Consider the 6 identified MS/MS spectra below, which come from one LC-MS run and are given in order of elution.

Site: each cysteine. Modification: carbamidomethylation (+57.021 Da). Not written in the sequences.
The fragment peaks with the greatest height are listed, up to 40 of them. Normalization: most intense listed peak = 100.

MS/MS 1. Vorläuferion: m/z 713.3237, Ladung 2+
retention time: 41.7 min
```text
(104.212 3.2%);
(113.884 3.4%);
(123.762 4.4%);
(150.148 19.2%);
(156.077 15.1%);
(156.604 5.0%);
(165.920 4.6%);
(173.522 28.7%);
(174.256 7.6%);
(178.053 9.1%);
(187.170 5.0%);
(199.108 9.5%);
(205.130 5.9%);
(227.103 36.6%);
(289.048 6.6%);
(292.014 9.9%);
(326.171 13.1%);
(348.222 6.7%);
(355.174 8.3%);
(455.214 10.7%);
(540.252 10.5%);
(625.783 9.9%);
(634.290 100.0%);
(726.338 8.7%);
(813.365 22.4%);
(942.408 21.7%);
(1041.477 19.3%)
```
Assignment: GTPEVESWNAAQH
Conf.: secure
Share of listed intensity explained: 71%
Peak identities:
mz,ion
156.077,y1+
199.108,int TP
227.103,int PE
326.171,int PEV
355.174,y3+
455.214,int PEVE
540.252,y5+
625.783,y11-NH3++
634.290,y11++
726.338,y6+
813.365,y7+
942.408,y8+
1041.477,y9+

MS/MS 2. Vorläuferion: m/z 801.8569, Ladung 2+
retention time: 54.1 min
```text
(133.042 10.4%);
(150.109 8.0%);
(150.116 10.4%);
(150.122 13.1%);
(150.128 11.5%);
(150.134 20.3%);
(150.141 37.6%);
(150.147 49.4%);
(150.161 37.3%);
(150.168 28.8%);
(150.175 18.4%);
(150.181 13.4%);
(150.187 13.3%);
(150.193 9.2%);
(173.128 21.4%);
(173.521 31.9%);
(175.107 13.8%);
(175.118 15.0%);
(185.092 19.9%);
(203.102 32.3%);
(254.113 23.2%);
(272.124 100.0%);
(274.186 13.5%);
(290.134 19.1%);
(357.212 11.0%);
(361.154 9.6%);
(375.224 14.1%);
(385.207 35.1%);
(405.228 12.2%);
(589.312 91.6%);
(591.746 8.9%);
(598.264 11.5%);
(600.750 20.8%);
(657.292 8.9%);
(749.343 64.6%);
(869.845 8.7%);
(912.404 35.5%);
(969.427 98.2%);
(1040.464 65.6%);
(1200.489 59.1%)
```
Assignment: TTSICAGYCPSMVR
Conf.: secure
Share of listed intensity explained: 65%
Peak identities:
mz,ion
133.042,imm C(cam)
175.107,a2+
175.118,y1+
185.092,b2-H2O+
203.102,b2+
272.124,b3-H2O+
274.186,y2+
290.134,b3+
361.154,int SIC
385.207,b4-H2O+
405.228,y3+
589.312,y5+
591.746,y10-H2O++
600.750,y10++
657.292,y11++
749.343,y6+
912.404,y7+
969.427,y8+
1040.464,y9+
1200.489,y10+

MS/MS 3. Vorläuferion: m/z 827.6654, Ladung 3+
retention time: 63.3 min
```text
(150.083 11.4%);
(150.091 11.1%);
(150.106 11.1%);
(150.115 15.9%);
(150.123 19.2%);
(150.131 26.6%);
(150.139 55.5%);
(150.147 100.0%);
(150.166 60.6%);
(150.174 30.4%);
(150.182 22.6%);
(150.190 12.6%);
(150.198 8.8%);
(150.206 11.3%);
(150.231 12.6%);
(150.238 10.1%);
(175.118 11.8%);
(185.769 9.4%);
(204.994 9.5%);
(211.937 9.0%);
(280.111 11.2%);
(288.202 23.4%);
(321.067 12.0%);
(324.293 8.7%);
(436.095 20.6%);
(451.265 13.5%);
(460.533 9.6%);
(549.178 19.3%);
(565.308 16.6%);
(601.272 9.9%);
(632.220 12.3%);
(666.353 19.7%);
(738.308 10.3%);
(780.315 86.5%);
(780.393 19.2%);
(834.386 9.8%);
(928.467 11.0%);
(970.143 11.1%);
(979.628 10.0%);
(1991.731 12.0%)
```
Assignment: CCDLNSGDEQTNCFNTNYLR
Conf.: secure
Share of listed intensity explained: 21%
Peak identities:
mz,ion
175.118,y1+
288.202,y2+
321.067,b2+
436.095,b3+
451.265,y3+
549.178,b4+
565.308,y4+
601.272,y9++
666.353,y5+
780.393,y6+

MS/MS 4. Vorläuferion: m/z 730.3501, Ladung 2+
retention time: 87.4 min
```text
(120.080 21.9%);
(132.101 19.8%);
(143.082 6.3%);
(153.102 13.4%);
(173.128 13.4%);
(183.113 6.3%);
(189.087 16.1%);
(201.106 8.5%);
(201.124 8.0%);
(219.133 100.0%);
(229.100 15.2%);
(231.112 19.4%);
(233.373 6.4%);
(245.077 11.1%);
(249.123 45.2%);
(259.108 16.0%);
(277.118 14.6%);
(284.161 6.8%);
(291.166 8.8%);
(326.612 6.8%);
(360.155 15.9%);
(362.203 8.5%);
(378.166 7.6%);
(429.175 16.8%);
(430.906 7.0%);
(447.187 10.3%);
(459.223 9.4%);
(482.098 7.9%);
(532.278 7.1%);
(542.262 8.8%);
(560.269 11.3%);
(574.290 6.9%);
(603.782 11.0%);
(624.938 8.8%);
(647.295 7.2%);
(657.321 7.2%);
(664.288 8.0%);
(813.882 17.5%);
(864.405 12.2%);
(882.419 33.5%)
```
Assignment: EFTSLGKDDFTSL
Conf.: probable
Share of listed intensity explained: 58%
Peak identities:
mz,ion
120.080,imm F
132.101,y1+
189.087,int TS
201.124,y2-H2O+
219.133,y2+
249.123,a2+
259.108,b2-H2O+
277.118,b2+
360.155,b3-H2O+
378.166,b3+
447.187,b4-H2O+
560.269,b5-H2O+
657.321,y12-NH3++
864.405,y8-H2O+
882.419,y8+

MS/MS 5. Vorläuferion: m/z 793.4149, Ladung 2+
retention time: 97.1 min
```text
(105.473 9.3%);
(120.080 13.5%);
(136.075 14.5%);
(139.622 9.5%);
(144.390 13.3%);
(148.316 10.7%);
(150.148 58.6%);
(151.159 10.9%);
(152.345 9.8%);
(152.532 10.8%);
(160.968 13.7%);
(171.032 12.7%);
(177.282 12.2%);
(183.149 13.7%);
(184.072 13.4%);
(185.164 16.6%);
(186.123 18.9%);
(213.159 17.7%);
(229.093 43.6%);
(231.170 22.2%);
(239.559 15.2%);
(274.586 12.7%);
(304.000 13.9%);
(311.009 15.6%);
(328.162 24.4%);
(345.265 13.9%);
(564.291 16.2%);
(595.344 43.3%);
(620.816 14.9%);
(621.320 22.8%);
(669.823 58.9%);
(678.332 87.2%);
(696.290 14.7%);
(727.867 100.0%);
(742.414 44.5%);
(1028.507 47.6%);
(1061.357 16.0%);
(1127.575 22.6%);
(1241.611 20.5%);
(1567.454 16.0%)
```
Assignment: LPSPSLFGNDVNNVL
Conf.: probable
Share of listed intensity explained: 28%
Peak identities:
mz,ion
120.080,imm F
183.149,a2+
213.159,y2-H2O+
231.170,y2+
328.162,int VNN
595.344,b6+
742.414,b7+
1028.507,b10+
1127.575,b11+
1241.611,b12+

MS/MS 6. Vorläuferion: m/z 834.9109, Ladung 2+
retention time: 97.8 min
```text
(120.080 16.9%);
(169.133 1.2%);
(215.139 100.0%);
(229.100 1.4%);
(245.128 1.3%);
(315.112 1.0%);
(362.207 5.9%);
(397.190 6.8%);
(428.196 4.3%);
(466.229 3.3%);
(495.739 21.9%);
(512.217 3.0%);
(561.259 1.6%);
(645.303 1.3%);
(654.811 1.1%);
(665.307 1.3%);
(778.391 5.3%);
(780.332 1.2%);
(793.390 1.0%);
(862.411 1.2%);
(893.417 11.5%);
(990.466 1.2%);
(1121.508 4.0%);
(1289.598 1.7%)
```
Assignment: LPGCPPGVDPMVSFPV
Conf.: probable
Share of listed intensity explained: 79%
Peak identities:
mz,ion
120.080,imm F
215.139,y2+
229.100,int PM
245.128,int FP
315.112,int PGC
362.207,y3+
428.196,b4+
466.229,int PPGVD
778.391,b8+
893.417,b9+
990.466,b10+
1121.508,b11+
1289.598,b13-H2O+

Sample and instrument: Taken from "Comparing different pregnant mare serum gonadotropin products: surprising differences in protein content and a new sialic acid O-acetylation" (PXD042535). The analysed material came from Equus caballus. 50 µg of each product digested by modified FASP (3K MWCO filter, DTT reduction, iodoacetamide alkylation) with trypsin or GluC for 16 h, C18 ZipTip desalting; LC-MS/MS on Q Exactive. Recorded for this sample: material: pregnant mare serum gonadotropin product; product: company C. Digest: trypsin. Tandem mass spectra were obtained on Q Exactive.